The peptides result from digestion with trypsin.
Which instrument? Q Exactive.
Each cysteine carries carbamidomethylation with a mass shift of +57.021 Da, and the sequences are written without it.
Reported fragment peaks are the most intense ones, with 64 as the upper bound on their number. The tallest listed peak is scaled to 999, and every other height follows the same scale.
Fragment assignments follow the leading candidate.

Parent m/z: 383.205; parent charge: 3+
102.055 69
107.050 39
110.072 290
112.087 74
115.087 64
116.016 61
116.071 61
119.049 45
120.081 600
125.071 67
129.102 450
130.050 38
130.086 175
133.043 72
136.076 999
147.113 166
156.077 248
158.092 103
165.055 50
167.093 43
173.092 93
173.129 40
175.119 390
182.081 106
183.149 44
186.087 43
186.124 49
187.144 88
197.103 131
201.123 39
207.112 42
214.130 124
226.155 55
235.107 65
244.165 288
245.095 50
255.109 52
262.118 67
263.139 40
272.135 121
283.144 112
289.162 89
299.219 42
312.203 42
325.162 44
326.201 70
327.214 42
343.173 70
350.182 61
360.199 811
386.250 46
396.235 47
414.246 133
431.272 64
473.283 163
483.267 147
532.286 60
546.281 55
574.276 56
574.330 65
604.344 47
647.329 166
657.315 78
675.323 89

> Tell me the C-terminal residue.
Arginine, i.e. R.

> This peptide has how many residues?
10 amino acid residues.

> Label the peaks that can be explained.
imm(R-NH3) (112.087); imm(C(cam)) (133.043); y1-NH3 (158.092); y1 (175.119); b2-NH3 (197.103); b2 (214.130); y2-NH3 (272.135); y2 (289.162); a3 (299.219); b3 (327.214); y3-NH3 (343.173); y3 (360.199); a4 (386.250); b4-H2O (396.235); b4 (414.246); y4 (473.283); a5 (546.281); b5 (574.276); y5 (574.330); a6 (647.329); b6-H2O (657.315); b6 (675.323)

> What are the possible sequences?
GRISCTIANR
Confidence: 99%

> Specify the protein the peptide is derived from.
Fibronectin (FN1, Q28377), residues 131 to 140.

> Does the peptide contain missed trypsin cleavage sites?
Yes: after R2 (1 in all).

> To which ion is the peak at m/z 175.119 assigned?
m/z 175.119 corresponds to y1, i.e. the last residue (R), charge 1+.

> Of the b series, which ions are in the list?
b2, b3, b4, b5 and b6.